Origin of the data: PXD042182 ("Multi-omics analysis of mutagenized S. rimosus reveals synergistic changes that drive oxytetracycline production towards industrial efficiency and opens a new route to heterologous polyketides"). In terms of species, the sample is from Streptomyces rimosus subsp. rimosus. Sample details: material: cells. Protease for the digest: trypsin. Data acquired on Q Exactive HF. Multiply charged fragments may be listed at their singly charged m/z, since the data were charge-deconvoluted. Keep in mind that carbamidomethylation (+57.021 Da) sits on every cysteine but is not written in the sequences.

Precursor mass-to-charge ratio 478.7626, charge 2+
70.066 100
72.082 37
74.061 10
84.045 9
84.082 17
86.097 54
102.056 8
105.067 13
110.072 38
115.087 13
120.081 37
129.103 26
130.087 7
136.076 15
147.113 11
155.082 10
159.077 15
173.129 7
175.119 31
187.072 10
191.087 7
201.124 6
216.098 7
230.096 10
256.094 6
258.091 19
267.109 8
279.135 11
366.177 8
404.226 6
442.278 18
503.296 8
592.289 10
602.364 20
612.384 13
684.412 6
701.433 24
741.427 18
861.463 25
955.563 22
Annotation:
175.119  y1+ +R
442.278  y4+ +PAV
612.384  y6+ +AV
187.072  b2+ +DA
256.094  b3-H2O+
159.077  a2+
70.066  Imm-P
72.082  Imm-V
Top hit: DASAAVPAVR
Posterior probability: 0.90
Not ruled out: none
Modified residues: none; Matched intensity: 32%; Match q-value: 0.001; Protein match: Tyrocidine synthase 3 (tycC3, A0ABY3YY77); Protein positions: 1462-1471